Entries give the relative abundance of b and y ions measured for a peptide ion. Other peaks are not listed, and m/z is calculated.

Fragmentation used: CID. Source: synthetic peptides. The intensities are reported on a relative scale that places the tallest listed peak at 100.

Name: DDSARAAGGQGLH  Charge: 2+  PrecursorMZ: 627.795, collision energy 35
(269.16,4) y2
(326.18,7) y3
(433.73,2) y9^2+
(454.24,1) y4
(469.25,3) y10^2+
(493.72,8) b11^2+
(511.26,3) y5
(512.77,91) y11^2+
(545.23,6) b5
(550.26,11) b12^2+
(568.28,35) y6
(570.28,69) y12^2+
(616.27,9) b6
(639.32,8) y7
(687.31,14) b7
(710.36,10) y8
(744.33,7) b8
(801.35,6) b9
(929.41,15) b10
(986.43,14) b11
(1099.51,100) b12

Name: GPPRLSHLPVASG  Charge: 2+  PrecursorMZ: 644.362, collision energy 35
(234.11,2) y3
(373.21,3) b7^2+
(408.24,3) b4
(430.23,52) y5
(440.75,2) y9^2+
(478.28,12) b9^2+
(518.80,3) y10^2+
(521.32,20) b5
(527.81,49) b10^2+
(543.31,16) y6
(563.33,82) b11^2+
(567.32,3) y11^2+
(606.85,41) b12^2+
(608.35,11) b6
(615.85,36) y12^2+
(680.37,2) y7
(745.41,16) b7
(767.40,2) y8
(858.49,100) b8
(880.49,2) y9
(955.55,1) b9
(1036.59,2) y10
(1054.62,5) b10
(1133.64,2) y11

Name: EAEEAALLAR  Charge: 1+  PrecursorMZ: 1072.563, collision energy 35
(330.13,4) b3
(459.17,3) b4
(472.32,6) y4
(530.21,3) b5
(543.36,12) y5
(601.25,15) b6
(614.40,96) y6
(714.33,28) b7
(743.44,100) y7
(827.41,17) b8
(872.48,39) y8
(898.45,14) b9
(943.52,90) y9

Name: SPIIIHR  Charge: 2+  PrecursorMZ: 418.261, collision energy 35
(175.12,23) y1
(185.09,16) b2
(269.68,3) y4^2+
(298.18,43) b3
(312.18,29) y2
(326.22,39) y5^2+
(374.75,58) y6^2+
(411.26,16) b4
(425.26,88) y3
(524.34,9) b5
(538.35,100) y4
(651.43,44) y5
(661.40,10) b6